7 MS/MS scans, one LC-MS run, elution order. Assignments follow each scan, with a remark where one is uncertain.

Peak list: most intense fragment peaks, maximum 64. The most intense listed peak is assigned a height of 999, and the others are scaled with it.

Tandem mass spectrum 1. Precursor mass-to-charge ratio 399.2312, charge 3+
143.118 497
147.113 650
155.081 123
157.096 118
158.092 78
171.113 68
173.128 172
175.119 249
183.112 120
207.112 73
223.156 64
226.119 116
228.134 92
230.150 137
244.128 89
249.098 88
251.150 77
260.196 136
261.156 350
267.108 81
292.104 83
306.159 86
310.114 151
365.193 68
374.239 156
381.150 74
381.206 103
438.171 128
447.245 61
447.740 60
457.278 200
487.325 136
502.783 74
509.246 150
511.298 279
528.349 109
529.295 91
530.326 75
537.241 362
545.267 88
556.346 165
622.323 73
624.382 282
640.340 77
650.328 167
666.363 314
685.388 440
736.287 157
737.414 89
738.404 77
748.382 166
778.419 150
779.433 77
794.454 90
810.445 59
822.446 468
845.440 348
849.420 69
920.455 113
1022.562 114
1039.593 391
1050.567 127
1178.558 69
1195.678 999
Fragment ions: y(1) at 147.113; b(2) at 157.096; b(3)-H2O at 226.119; b(3) at 244.128; y(2) at 261.156; internal-HIN at 365.193; y(3) at 374.239; b(5) at 457.278; y(4) at 511.298; a(6) at 528.349; b(6) at 556.346; y(5)-H2O at 622.323; y(5) at 640.340; b(7) at 685.388; a(8) at 794.454; y(7) at 810.445; b(8) at 822.446; y(9)-NH3 at 1022.562; y(9) at 1039.593; precursor at 1195.678
Proposed peptide: GVSK[+14.0157]AVEHINK, 0.85
Calculated mass: 1194.6721 Da | Species: Homo sapiens | Observed mass: 1194.672 Da

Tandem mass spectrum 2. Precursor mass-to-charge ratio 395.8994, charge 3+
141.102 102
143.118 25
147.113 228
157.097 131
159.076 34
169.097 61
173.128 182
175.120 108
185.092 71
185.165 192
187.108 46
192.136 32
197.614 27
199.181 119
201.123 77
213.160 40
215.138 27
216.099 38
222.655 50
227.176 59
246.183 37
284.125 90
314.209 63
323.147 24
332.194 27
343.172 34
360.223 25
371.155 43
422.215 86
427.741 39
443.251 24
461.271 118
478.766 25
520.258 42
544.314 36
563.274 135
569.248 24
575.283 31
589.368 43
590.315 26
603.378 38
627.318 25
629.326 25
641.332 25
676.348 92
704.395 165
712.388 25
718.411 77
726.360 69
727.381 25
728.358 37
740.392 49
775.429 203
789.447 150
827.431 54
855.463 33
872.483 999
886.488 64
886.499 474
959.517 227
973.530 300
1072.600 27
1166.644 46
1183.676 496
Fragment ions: nothing assigned
Proposed peptide: no peptide assigned
Observed mass: 1184.676 Da

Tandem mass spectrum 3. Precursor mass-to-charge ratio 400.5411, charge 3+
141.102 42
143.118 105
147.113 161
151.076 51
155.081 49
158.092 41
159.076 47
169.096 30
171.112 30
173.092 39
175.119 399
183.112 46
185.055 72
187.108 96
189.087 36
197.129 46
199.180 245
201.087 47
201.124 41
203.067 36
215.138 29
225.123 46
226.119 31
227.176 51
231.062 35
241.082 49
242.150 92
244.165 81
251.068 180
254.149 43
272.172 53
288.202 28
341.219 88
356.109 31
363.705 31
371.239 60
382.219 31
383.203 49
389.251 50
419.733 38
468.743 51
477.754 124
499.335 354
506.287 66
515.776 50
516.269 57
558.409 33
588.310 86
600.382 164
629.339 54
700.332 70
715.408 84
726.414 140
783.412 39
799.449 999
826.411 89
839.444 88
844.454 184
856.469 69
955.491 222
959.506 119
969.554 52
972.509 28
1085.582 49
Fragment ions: y(1) at 147.113; y(3) 2+ at 171.112; a(2) at 203.067; b(2) at 231.062; y(2) at 244.165; y(3) at 341.219; y(7)-NH3 at 839.444; y(7) at 856.469; y(8) at 969.554
Proposed peptide: DDIQK[+14.0157]MNPPK, 0.35
Observed mass: 1198.601 Da

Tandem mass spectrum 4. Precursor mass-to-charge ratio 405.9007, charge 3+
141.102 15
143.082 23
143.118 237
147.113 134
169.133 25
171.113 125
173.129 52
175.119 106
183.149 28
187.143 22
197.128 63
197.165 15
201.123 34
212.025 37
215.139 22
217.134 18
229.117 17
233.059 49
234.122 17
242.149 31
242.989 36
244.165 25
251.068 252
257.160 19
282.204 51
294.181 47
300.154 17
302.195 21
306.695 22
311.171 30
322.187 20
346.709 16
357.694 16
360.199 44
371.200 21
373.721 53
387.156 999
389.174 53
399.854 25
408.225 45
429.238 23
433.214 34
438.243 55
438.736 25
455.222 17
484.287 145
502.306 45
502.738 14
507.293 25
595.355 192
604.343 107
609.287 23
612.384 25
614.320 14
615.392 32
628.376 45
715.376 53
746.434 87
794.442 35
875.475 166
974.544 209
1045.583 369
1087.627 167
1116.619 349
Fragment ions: a(2) at 143.118; b(2) at 171.113; y(1) at 175.119; b(3) at 242.149; internal-AVE at 300.154; y(3) at 360.199; y(6) 2+ at 373.721; y(7)-H2O 2+ at 429.238; y(7) 2+ at 438.243; y(4) at 502.306; y(5) at 615.392; y(6) at 746.434; y(7) at 875.475; y(8) at 974.544; y(9) at 1045.583; y(10) at 1116.619
Proposed peptide: VAAVEMLK[+14.0157]GQR, 0.90
Calculated mass: 1214.6805 Da | Species: Homo sapiens | Observed mass: 1214.680 Da

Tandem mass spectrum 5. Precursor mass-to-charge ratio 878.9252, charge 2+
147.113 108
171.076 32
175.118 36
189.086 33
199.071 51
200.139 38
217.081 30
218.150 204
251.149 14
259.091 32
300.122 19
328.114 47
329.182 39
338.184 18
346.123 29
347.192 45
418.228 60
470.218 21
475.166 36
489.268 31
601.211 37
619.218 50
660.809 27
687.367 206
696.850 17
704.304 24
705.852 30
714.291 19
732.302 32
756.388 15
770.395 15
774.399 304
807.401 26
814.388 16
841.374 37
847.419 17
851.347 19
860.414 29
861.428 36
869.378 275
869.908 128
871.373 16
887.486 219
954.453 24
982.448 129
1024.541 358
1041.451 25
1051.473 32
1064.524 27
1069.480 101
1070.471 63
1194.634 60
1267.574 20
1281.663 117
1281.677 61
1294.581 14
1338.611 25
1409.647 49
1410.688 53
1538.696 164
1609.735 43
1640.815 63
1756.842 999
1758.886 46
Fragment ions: y(1) at 147.113; a(2) at 189.086; b(2)-H2O at 199.071; y(2)-H2O at 200.139; b(2) at 217.081; y(2) at 218.150; internal-LH at 251.149; internal-EE at 259.091; b(3)-H2O at 328.114; y(3)-H2O at 329.182; internal-HLS at 338.184; b(3) at 346.123; y(3) at 347.192; y(4) at 418.228; b(4) at 475.166; y(5) at 489.268; b(6)-H2O at 601.211; b(6) at 619.218; b(13)-H2O 2+ at 660.809; y(7) at 687.367; y(14)-H2O 2+ at 696.850; b(7)-H2O at 714.291; b(7) at 732.302; y(8)-H2O at 756.388; y(15) 2+ at 770.395; y(8) at 774.399; b(8)-H2O at 851.347; precursor-NH3 2+ at 869.908; y(9) at 887.486; a(9) at 954.453; b(9) at 982.448; y(10) at 1024.541; b(10)-H2O at 1051.473; b(10) at 1069.480; y(12) at 1194.634; b(12) at 1267.574; y(13) at 1281.677; b(13) at 1338.611; b(14) at 1409.647; b(15) at 1538.696; b(16) at 1609.735; y(16) at 1640.815
Proposed peptide: DTEESGLHLSPTAAEAK selected as M+1, 0.99
Calculated mass: 1754.8323 Da | Species: Homo sapiens | Observed mass: 1755.836 Da (M+1 peak)

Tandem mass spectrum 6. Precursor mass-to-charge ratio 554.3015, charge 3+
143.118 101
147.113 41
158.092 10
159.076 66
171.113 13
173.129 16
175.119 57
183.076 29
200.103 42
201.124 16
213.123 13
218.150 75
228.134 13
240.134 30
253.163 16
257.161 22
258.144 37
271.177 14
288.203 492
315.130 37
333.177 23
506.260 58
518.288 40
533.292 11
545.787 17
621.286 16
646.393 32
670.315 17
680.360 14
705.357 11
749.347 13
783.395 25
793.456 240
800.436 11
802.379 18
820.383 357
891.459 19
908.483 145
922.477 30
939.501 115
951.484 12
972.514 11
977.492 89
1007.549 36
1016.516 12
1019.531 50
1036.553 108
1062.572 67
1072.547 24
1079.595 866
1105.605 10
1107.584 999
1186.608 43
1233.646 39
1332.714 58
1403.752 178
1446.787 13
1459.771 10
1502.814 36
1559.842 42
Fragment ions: y(1) at 147.113; b(2) at 159.076; y(2)-NH3 at 201.124; y(2) at 218.150; b(3)-H2O at 240.134; b(3) at 258.144; y(3) at 333.177; y(5) at 533.292; y(6) at 680.360; y(9) at 977.492; y(11) at 1233.646; y(12) at 1332.714; y(13) at 1403.752; y(14) at 1502.814; y(15) at 1559.842
Proposed peptide: TGVAVNK[+14.0157]PAEFTVDAK, 0.35
Observed mass: 1659.883 Da

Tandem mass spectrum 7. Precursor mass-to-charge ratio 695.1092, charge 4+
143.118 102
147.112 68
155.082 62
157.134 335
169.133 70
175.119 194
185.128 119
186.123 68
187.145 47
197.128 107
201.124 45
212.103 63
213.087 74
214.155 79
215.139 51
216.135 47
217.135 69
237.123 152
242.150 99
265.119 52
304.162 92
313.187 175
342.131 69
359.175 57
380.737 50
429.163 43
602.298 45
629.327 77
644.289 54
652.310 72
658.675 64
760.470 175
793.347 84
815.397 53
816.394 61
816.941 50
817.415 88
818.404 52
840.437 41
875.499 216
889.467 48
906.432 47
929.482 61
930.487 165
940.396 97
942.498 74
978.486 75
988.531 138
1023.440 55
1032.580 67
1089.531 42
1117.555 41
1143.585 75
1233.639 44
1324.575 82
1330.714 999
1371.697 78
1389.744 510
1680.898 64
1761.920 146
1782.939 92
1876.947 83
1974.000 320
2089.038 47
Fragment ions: a(2) at 157.134; y(1) at 175.119; b(2) at 185.128; internal-LT-CO at 187.145; internal-LT-H2O at 197.128; internal-NP at 212.103; internal-PD at 213.087; internal-IQ-CO at 214.155; internal-LT at 215.139; internal-SK at 216.135; internal-TY-CO at 237.123; internal-IQ at 242.150; internal-TY at 265.119; b(3) at 313.187; internal-PDE at 342.131; internal-NMI at 359.175; y(7) 2+ at 380.737; internal-PDES at 429.163; internal-PDESSK at 644.289; y(18) 3+ at 658.675; y(7) at 760.470; y(15) 2+ at 816.941; y(8) at 875.499; y(12) at 1330.714; y(16) at 1761.920; y(17) at 1876.947; y(18) at 1974.000
Proposed peptide: AIQLTYNPDESSKPNMIDAATLK[+14.0157]SR, 0.35
Observed mass: 2776.408 Da

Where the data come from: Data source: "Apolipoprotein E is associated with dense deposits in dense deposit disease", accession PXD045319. Species: Homo sapiens. The peptides result from digestion with trypsin.